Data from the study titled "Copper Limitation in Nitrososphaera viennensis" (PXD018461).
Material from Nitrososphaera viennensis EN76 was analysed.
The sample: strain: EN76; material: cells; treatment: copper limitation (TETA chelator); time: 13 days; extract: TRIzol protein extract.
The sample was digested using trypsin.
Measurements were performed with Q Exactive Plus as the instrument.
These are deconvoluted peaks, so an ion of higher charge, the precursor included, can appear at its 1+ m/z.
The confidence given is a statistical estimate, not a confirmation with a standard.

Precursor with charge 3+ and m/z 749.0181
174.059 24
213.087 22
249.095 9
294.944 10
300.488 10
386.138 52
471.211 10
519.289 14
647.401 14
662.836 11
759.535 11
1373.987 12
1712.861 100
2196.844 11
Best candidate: (+42.01)-METEPSFDYSQLQKESRK [possible]
Peak annotations:
1712.861  y14
386.138  b3-H2O
174.059  b1
519.289  y4